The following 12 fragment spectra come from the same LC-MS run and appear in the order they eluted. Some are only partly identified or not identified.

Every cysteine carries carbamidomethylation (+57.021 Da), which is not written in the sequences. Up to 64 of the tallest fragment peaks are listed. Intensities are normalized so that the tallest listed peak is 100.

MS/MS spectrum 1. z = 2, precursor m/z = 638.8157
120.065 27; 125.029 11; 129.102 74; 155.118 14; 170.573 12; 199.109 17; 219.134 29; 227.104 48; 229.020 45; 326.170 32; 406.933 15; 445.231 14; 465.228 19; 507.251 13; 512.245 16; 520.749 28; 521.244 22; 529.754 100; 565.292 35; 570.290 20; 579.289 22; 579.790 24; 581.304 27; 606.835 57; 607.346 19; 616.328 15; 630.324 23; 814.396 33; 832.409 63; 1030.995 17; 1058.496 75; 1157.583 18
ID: KESKEETPEVT
ID confidence: 0.90
Modified residues: none; Cleavages seen: 4 of 10; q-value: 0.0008; Source protein: Microtubule-associated protein 1B (MAP1B, P46821); Location: 559-569
Annotation: 120.065: y1, 219.134: y2, 445.231: y4, 832.409: b7, 465.228: b8^2, 1058.496: b9, 529.754: b9^2, 1157.583: b10, 579.289: b10^2, 814.396: b7-H2O, 520.749: b9-H2O^2, 521.244: b9-NH3^2, 570.290: b10-H2O^2, 199.109: internal TP, 227.104: internal PE, 326.170: internal PEV, 579.790: b10^2 M+1

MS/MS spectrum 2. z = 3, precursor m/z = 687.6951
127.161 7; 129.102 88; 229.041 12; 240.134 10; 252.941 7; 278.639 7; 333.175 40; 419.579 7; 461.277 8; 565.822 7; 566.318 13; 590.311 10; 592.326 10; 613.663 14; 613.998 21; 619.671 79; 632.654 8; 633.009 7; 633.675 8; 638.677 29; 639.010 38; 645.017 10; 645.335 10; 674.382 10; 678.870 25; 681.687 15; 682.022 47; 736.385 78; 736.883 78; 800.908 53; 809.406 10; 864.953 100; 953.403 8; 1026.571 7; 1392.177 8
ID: KRPRAVTAYSPEDEKKGE
ID confidence: 0.90
Modified residues: none; Cleavages seen: 5 of 17; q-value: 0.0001; Source protein: Uncharacterized protein KIAA0513 (KIAA0513, O60268); Location: 270-287
Annotation: 333.175: y3, 461.277: y4, 590.311: y5, 565.822: b10^2, 678.870: b12^2, 736.385: b13^2, 800.908: b14^2, 864.953: b15^2, 1026.571: b9-NH3, 681.687: prec-H2O^3, 682.022: prec-NH3^3, 736.883: b13^2 M+1

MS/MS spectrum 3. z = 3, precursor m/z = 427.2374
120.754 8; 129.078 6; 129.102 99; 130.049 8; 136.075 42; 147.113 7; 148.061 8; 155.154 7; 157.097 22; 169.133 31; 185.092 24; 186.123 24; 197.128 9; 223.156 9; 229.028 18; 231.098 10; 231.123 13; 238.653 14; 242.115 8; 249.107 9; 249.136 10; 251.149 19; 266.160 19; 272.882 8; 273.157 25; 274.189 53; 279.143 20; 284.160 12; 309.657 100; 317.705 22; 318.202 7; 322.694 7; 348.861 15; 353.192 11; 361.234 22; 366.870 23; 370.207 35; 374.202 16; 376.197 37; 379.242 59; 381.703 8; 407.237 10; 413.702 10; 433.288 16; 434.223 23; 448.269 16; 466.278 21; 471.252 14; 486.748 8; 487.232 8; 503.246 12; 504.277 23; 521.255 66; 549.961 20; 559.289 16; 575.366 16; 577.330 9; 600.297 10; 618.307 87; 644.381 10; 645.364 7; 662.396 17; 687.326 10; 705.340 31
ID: KHLPVSPSGKTE
ID confidence: 0.99
Modified residues: none; Cleavages seen: 9 of 11; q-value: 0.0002; Source protein: Ankyrin-2 (ANK2, Q01484); Location: 1959-1970
Annotation: 148.061: y1, 249.107: y2, 434.223: y4, 521.255: y5, 618.307: y6, 309.657: y6^2, 705.340: y7, 266.160: b2, 379.242: b3, 238.653: b4^2, 575.366: b5, 662.396: b6, 130.049: y1-H2O, 231.098: y2-H2O, 503.246: y5-H2O, 600.297: y6-H2O, 687.326: y7-H2O, 249.136: b2-NH3, 361.234: b3-H2O, 644.381: b6-H2O, 645.364: b6-NH3, 322.694: b6-H2O^2, 157.097: internal SP-CO, 169.133: internal PV-CO, 185.092: internal SP, 186.123: internal GK, 197.128: internal PV, 223.156: internal HL-CO, 242.115: internal PSG, 251.149: internal HL, 273.157: internal SGK, 284.160: internal PVS, 370.207: internal PSGK, 374.202: internal SGKT, 471.252: internal PSGKT

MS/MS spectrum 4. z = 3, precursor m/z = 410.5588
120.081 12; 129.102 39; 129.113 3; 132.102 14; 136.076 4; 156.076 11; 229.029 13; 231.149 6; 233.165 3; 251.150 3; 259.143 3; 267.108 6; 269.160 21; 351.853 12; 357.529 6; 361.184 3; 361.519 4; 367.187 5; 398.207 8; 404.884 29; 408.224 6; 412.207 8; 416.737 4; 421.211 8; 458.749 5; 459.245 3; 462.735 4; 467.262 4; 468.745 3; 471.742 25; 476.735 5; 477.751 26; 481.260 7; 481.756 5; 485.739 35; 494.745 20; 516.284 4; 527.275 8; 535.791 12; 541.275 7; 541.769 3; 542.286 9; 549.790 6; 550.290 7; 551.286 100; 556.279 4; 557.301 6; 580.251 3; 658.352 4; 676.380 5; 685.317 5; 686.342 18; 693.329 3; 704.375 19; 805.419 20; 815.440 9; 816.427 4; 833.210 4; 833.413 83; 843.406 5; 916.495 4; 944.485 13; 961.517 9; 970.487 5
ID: KFLRASEEHL
ID confidence: 0.99
Modified residues: none; Cleavages seen: 7 of 9; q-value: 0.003; Source protein: Nucleoside diphosphate kinase B (NME2, P22392); Location: 39-48
Annotation: 132.102: y1, 269.160: y2, 398.207: y3, 685.317: y6, 421.211: y7^2, 477.751: y8^2, 551.286: y9^2, 416.737: b7^2, 961.517: b8, 481.260: b8^2, 549.790: b9^2, 251.150: y2-H2O, 412.207: y7-H2O^2, 468.745: y8-H2O^2, 542.286: y9-H2O^2, 259.143: b2-NH3, 815.440: b7-NH3, 408.224: b7-NH3^2, 944.485: b8-NH3, 541.275: b9-NH3^2, 404.884: prec-NH3^3, 267.108: internal EH, 120.081: immonium F, 129.113: immonium R, 550.290: b9^2 M+1

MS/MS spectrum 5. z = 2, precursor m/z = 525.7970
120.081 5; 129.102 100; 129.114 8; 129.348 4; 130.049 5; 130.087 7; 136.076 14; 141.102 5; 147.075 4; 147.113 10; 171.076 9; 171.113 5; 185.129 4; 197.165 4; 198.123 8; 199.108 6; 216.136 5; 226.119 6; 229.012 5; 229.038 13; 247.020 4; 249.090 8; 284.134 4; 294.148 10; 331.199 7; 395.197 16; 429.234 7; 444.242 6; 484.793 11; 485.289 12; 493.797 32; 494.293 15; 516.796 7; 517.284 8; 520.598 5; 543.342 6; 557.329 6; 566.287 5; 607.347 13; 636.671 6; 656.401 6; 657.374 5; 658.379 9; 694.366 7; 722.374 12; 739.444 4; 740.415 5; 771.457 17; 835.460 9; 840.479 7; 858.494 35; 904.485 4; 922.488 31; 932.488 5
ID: KSLDLVTM(ox)K
ID confidence: 0.99
Modified residues: oxidation on M8; Cleavages seen: 8 of 8; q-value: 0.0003
Annotation: 147.113: y1, 294.148: y2, 395.197: y3, 607.347: y5, 722.374: y6, 835.460: y7, 922.488: y8, 216.136: b2, 444.242: b4, 557.329: b5, 656.401: b6, 904.485: b8, 129.102: y1-H2O, 130.087: y1-NH3, 331.199: y3-CH4SO, 658.379: y6-CH4SO, 771.457: y7-CH4SO, 858.494: y8-CH4SO, 198.123: b2-H2O, 199.108: b2-NH3, 739.444: b7-H2O, 740.415: b7-NH3, 840.479: b8-CH4SO, 493.797: prec-CH4SO^2, 516.796: prec-H2O^2, 517.284: prec-NH3^2, 429.234: internal SLDL

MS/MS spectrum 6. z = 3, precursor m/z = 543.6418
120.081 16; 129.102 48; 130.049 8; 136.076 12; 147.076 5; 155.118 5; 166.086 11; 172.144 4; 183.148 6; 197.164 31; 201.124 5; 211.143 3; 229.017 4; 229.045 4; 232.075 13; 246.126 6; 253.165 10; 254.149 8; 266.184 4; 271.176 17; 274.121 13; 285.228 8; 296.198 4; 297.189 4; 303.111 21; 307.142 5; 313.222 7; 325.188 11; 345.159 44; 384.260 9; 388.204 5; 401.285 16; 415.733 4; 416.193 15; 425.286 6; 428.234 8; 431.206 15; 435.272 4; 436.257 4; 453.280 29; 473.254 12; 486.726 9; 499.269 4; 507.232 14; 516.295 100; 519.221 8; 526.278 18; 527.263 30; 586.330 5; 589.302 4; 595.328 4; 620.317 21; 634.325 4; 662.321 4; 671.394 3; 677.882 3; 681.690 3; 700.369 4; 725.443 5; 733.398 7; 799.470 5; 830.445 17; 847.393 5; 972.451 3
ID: KKVDLSQPLIATCR
ID confidence: 0.90
Modified residues: only the fixed ones; Cleavages seen: 5 of 13; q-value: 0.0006; Source protein: Thiosulfate sulfurtransferase (TST, Q16762); Location: 236-249
Annotation: 507.232: y4, 620.317: y5, 733.398: y6, 830.445: y7, 415.733: y7^2, 129.102: b2^2, 799.470: b7, 453.280: b4-H2O

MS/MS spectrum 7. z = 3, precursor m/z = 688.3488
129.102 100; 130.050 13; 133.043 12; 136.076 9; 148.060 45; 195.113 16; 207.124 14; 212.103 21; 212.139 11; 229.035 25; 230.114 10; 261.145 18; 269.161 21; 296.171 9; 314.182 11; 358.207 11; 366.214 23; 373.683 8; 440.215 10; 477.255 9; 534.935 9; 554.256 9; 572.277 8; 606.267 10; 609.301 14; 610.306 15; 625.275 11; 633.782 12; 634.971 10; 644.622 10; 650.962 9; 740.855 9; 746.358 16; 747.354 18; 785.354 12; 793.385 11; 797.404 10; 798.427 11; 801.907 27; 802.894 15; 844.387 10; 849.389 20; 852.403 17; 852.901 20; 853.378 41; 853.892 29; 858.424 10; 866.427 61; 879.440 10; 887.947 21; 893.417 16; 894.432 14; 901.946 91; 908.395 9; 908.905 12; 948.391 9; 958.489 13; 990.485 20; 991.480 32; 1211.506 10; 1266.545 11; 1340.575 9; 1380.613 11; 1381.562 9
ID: KAKTLEIEACRGMNEALE
ID confidence: 0.60
Other candidates: anything else (confidence 0.40)
Annotation: 148.060: y1, 261.145: y2, 801.907: b14^2, 866.427: b15^2, 901.946: b16^2, 958.489: b17^2, 130.050: y1-H2O, 133.043: immonium C(cam)
Likely co-fragmented peptide: KTQPNLDNCPFHDQPHL, 3+, precursor 687.66. Ions: 269.161: y2, 358.207: b3, 366.214: y3, 609.301: y5, 746.358: y6

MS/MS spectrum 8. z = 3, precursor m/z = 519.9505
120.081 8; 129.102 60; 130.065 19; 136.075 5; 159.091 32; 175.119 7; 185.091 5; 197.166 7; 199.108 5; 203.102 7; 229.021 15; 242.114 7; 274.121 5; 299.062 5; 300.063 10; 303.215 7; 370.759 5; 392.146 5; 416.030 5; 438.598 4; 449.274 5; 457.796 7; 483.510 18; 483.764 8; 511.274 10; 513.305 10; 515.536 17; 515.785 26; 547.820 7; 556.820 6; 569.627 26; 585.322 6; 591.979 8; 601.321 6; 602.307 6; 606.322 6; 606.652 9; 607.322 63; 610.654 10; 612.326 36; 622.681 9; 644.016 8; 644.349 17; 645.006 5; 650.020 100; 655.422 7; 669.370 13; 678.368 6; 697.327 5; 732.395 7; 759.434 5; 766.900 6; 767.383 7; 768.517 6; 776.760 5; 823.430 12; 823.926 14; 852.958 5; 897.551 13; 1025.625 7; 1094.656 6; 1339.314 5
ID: KGRTVIIEQSWGSP
ID confidence: 0.90
Modified residues: none; Cleavages seen: 6 of 13; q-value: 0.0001; Source protein: 60 kDa heat shock protein, mitochondrial (HSPD1, P10809); Location: 58-71
Annotation: 203.102: y2, 655.422: b6, 768.517: b7, 897.551: b8, 449.274: b8^2, 1025.625: b9, 513.305: b9^2, 556.820: b10^2, 678.368: b12^2, 185.091: y2-H2O, 242.114: y3-H2O, 547.820: b10-H2O^2, 669.370: b12-H2O^2, 159.091: immonium W

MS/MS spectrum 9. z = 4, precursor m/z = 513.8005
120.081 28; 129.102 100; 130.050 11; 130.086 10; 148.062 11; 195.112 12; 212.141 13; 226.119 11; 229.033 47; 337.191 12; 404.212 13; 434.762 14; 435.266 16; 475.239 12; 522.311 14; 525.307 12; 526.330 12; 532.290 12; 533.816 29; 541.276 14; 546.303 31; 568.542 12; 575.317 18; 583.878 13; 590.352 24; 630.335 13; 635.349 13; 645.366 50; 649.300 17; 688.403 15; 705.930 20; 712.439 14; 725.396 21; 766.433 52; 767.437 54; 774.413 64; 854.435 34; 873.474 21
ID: KKVPQVSTPTLVEVSRNLG
ID confidence: 0.90
Modified residues: none; Cleavages seen: 7 of 18; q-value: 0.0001; Source protein: Albumin (ALB, P02768); Location: 437-455
Annotation: 546.303: y5, 645.366: y6, 774.413: y7, 873.474: y8, 129.102: b2^2, 434.762: b8^2, 533.816: b10^2, 590.352: b11^2, 525.307: b10-NH3^2
Likely co-fragmented peptide: KLDAFIEALHQEK, 3+, precursor 514.62. Ions: 404.212: y3, 575.317: b5, 688.403: b6, 725.396: y6, 854.435: y7

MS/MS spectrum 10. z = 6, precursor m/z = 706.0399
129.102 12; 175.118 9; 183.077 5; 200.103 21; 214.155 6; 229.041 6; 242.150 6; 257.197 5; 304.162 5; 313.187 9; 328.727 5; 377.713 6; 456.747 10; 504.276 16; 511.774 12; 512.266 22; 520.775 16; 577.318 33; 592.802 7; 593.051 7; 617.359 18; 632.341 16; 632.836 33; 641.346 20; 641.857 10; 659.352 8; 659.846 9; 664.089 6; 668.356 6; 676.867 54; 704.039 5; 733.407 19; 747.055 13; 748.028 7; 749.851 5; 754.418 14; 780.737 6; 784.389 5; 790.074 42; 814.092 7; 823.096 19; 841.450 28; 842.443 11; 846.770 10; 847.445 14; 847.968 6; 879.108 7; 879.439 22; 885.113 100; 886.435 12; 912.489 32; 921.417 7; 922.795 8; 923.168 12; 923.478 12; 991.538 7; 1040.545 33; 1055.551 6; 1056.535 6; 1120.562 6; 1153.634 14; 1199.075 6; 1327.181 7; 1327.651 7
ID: KKVQSLQDEVAFLRSNHEEEVADLLAQIQASHITVER
ID confidence: 0.99
Modified residues: none; Cleavages seen: 19 of 36; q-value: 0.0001; Source protein: Neurofilament medium polypeptide (NEFM, P07197); Location: 222-258
Annotation: 175.118: y1, 304.162: y2, 504.276: y4, 617.359: y5, 754.418: y6, 377.713: y6^2, 841.450: y7, 912.489: y8, 456.747: y8^2, 1040.545: y9, 520.775: y9^2, 1153.634: y10, 577.318: y10^2, 641.346: y11^2, 676.867: y12^2, 733.407: y13^2, 257.197: b2, 129.102: b2^2, 1055.551: b18^2, 704.039: b18^3, 747.055: b19^3, 790.074: b20^3, 823.096: b21^3, 846.770: b22^3, 885.113: b23^3, 922.795: b24^3, 511.774: y9-H2O^2, 512.266: y9-NH3^2, 632.341: y11-H2O^2, 632.836: y11-NH3^2, 668.356: y12-NH3^2, 200.103: internal AQ, 214.155: internal LQ-CO, 242.150: internal LQ, 313.187: internal LAQ

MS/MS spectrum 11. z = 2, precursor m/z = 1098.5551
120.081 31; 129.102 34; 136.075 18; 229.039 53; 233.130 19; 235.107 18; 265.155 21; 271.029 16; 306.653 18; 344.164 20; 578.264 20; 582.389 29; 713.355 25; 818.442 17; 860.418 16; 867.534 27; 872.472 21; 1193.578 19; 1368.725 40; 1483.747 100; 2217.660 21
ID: KQILVGDIGDTVEDPYTSFV
ID confidence: 0.90
Modified residues: none; Cleavages seen: 5 of 19; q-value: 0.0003; Source protein: Cofilin-2 (CFL2, Q9Y281); Location: 53-72
Annotation: 265.155: y2, 713.355: y6, 582.389: b5, 867.534: b8, 1368.725: b13, 1483.747: b14, 235.107: internal SF, 120.081: immonium F, 136.075: immonium Y

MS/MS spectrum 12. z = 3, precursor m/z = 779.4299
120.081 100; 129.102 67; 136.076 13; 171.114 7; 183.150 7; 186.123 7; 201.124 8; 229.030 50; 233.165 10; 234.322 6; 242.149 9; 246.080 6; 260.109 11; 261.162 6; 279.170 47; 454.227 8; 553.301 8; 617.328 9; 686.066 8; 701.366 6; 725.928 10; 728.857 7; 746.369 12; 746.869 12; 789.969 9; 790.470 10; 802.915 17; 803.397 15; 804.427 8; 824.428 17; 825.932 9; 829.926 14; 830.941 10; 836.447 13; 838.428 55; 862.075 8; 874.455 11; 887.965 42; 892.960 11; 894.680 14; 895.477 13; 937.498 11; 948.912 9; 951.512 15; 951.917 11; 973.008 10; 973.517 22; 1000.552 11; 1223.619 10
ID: KYGDFGKAVQQPDGLAVLGIFL
ID confidence: 0.90
Modified residues: none; Cleavages seen: 6 of 21; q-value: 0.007; Source protein: Carbonic anhydrase 2 (CA2, P00918); Location: 126-147
Annotation: 279.170: y2, 746.369: b14^2, 802.915: b15^2, 838.428: b16^2, 887.965: b17^2, 973.008: b19^2, 261.162: y2-H2O, 829.926: b16-NH3^2, 242.149: internal GLA, 553.301: internal PDGLAV, 120.081: immonium F, 136.076: immonium Y, 746.869: b14^2 M+1, 973.517: b19^2 M+1

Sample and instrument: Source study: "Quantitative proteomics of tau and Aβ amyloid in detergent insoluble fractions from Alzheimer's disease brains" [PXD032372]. The sample under study is from Homo sapiens. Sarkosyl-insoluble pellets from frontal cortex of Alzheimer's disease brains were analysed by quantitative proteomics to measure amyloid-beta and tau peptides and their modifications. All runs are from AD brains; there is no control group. The sample: material: frontal cortex; clinical group: Alzheimer's disease. Digestion was done with Lys-N. Precursors were fragmented using HCD; instrument: Orbitrap Eclipse.